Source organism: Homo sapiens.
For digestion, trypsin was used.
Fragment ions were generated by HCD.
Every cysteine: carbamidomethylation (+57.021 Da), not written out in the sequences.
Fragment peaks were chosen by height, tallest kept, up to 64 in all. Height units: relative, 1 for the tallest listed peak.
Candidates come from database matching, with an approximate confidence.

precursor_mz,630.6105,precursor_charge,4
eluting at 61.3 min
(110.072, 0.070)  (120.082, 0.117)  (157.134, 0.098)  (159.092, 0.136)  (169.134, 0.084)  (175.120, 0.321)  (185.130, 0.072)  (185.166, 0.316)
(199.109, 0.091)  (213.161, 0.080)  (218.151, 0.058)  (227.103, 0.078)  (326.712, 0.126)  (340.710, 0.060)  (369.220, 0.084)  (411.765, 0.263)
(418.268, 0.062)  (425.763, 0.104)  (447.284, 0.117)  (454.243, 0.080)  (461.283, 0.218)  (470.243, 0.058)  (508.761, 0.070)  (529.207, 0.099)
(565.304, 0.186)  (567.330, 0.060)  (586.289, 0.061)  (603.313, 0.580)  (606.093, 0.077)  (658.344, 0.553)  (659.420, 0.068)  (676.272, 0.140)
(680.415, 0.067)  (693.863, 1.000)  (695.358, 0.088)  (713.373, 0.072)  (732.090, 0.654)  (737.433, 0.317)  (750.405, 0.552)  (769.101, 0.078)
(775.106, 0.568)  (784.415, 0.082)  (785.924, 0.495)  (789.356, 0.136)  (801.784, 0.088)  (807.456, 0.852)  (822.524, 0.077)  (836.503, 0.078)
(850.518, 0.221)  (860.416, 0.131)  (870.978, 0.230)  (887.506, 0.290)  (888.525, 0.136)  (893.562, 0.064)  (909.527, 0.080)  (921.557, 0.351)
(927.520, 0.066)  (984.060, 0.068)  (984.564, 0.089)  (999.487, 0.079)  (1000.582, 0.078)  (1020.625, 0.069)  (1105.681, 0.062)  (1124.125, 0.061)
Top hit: VPEARLLGLALAWLRQEPTTER
Match probability: 99%
Elemental formula: C113H187N33O32 | Calculated monoisotopic mass: 2518.4020 Da | Precursor error: +4.3 ppm | Species: Homo sapiens
Ion assignments:
int. LA-CO 157.134
imm. W 159.092
a2 169.134
y1 175.120
int. LA 185.130
int. PT 199.109
int. PE 227.103
int. PEAR 454.243
y8²⁺ 508.761
y9²⁺ 565.304
int. PEARL 567.330
y5-NH3 586.289
y5 603.313
y10²⁺ 658.344
int. PEARLL 680.415
y11²⁺ 693.863
y19³⁺ 732.090
y12²⁺ 750.405
y20³⁺ 775.106
y13²⁺ 785.924
y21³⁺ 807.456
b8 836.503
y7 860.416
y15²⁺ 870.978
y16²⁺ 927.520
y17²⁺ 984.060
y17²⁺ isotope 984.564
y8-NH3 999.487
b10 1020.625